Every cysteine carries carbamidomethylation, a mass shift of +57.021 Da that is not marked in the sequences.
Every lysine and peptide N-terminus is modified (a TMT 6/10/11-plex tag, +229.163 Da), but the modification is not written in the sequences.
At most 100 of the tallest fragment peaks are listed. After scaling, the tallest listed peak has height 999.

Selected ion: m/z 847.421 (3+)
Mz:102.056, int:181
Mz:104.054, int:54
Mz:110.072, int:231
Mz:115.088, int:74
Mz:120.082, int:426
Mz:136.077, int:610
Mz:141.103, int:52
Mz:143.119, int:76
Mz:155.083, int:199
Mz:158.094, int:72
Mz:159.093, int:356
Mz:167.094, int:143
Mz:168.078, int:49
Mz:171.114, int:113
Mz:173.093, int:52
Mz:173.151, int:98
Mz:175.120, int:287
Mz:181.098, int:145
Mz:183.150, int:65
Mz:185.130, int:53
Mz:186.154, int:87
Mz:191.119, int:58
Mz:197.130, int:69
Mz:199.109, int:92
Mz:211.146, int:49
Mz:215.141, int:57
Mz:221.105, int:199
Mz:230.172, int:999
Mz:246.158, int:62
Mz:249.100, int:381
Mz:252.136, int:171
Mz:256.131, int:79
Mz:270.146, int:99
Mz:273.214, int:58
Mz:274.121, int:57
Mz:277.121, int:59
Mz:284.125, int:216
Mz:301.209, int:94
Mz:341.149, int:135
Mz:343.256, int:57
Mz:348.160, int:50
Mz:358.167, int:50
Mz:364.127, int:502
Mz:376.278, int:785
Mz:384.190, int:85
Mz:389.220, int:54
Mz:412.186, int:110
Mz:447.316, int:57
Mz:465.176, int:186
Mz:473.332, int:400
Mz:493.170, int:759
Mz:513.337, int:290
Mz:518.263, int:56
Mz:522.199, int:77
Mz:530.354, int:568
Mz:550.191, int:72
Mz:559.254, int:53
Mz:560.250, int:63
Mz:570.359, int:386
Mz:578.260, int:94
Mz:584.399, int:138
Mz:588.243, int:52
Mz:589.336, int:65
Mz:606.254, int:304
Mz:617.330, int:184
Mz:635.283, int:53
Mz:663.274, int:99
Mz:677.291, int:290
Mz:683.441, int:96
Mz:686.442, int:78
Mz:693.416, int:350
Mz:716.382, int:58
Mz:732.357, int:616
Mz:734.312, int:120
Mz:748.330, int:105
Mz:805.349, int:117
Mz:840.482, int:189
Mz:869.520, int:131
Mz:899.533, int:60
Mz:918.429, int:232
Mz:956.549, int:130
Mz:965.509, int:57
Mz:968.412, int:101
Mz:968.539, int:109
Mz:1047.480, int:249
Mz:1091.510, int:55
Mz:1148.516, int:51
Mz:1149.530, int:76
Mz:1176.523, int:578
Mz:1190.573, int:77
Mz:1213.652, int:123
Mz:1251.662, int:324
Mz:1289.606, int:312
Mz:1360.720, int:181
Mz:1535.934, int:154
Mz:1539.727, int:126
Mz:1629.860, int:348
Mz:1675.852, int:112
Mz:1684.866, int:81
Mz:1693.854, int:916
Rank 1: ACGVDWEELPGEGAFYGPK (99%)
Matched intensity: 44%; Bonds covered: 14 of 18; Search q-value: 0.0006; Organism: Cupriavidus necator; Order not fixed by the main ion series: C2-G3, P10-E12, G13-A14
What each peak is: 102.056 (imm E), 120.082 (imm F), 136.077 (imm Y), 159.093 (imm W), 230.172 (tag ion), 273.214 (a1), 284.125 (int(PGE)), 301.209 (b1), 341.149 (int(PGEG)), 376.278 (y1), 412.186 (int(PGEGA)), 473.332 (y2), 518.263 (b3), 530.354 (y3), 559.254 (int(PGEGAF)), 589.336 (a4), 617.330 (b4), 693.416 (y4), 732.357 (b5), 840.482 (y5), 918.429 (b6), 968.539 (y7), 1047.480 (b7), 1176.523 (b8), 1251.662 (y10), 1289.606 (b9)

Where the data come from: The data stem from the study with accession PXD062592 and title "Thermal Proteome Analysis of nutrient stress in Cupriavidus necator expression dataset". This sample is of Cupriavidus necator H16 origin. Conditions of this sample: strain: H16; material: cells. Digested with trypsin. Spectra from Q Exactive. Peaks come from MaxQuant's processed lists, in which most multiply charged fragments are given as 1+.